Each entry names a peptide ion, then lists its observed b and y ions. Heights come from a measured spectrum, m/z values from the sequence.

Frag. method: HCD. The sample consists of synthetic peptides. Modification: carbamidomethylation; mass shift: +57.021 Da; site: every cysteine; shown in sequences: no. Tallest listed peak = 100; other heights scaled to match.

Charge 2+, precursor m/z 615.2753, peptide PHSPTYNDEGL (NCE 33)
132.102:50 (y1),189.123:72 (y2),235.119:100 (b2),322.151:31 (b3),399.182:4 (b7++),
456.696:28 (b8++),520.251:32 (b5),683.315:26 (b6),797.358:21 (b7),912.385:60 (b8),
1041.427:28 (b9),1098.449:29 (b10)

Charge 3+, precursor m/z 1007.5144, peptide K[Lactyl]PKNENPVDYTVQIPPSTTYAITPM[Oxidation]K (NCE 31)
147.113:50 (y1),298.176:1 (b2),303.170:2 (y5++),391.201:24 (y3),392.203:1 (b6++),
440.730:3 (b7++),490.264:2 (b8++),492.249:11 (y4),540.314:9 (b4),547.777:5 (b9++),
629.309:28 (b10++),661.837:87 (y12++),729.367:4 (b12++),783.400:16 (b6),793.396:29 (b13++),
831.942:3 (y15++),849.938:7 (b14++),880.452:1 (b7),898.465:3 (b15++),979.521:35 (b8),
1094.548:11 (b9),1119.572:4 (y20++),1176.593:10 (y21++),1257.611:2 (b10),1322.666:100 (y12),
1435.750:9 (y13),1457.727:2 (b12),1563.809:2 (y14),1698.870:17 (b14)

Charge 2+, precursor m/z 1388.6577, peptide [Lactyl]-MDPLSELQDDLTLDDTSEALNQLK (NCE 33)
147.113:21 (y1),260.197:29 (y2),388.255:38 (y3),502.298:100 (y4),615.382:59 (y5),
686.420:74 (y6),815.462:28 (y7),902.494:43 (y8),1003.542:33 (y9),1118.569:41 (y10),
1233.596:92 (y11),1346.680:45 (y12),1447.728:52 (y13),1675.839:18 (y15)

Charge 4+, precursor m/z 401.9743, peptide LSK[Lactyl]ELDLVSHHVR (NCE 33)
175.119:67 (y1),201.123:73 (b2),206.127:5 (y3++),265.645:3 (b4++),274.187:26 (y2),
274.656:50 (y4++),318.172:73 (y5++),359.205:2 (y9+++),367.706:47 (y6++),401.239:15 (b3),
411.246:90 (y3),424.248:15 (y7++),481.762:10 (y8++),530.282:31 (b4),548.305:34 (y4),
635.337:100 (y5),643.366:3 (b5),734.406:29 (y6),758.393:3 (b6),847.490:2 (y7),
962.517:2 (y8)

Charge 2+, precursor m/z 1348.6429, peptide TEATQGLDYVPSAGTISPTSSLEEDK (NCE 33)
262.140:28 (y2),391.182:37 (y3),520.225:88 (y4),720.341:100 (y6),1078.505:76 (b10)

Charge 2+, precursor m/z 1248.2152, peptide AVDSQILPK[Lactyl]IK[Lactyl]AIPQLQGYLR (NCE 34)
171.113:10 (b2),175.119:11 (y1),286.140:15 (b3),288.203:3 (y2),373.172:8 (b4),
451.266:2 (y3),501.230:20 (b5),508.288:9 (y4),569.329:1 (b10++),614.314:22 (b6),
636.346:5 (y5),727.398:6 (b7),749.430:3 (y6),877.489:2 (y7),885.020:1 (y14++),
974.542:100 (y8),1024.567:2 (b9),1087.626:16 (y9),1158.663:22 (y10),1358.779:25 (y11),
1471.863:12 (y12),1671.979:2 (y13),1769.032:45 (y14),1882.116:7 (y15)

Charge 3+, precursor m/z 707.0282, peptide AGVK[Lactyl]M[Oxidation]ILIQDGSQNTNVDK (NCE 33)
129.066:3 (b2),147.113:25 (y1),228.134:6 (b3),262.140:32 (y2),288.147:7 (b5++),
344.689:4 (b6++),361.208:12 (y3),401.231:5 (b7++),428.250:18 (b4),475.251:19 (y4),
575.286:53 (b5),576.299:30 (y5),579.315:17 (b10++),603.273:2 (y11++),659.815:6 (y12++),
688.370:100 (b6),690.342:37 (y6),801.454:74 (b7),818.400:13 (y7),905.432:20 (y8),
914.538:18 (b8),962.454:45 (y9),1077.481:64 (y10),1205.539:19 (y11),1318.623:12 (y12)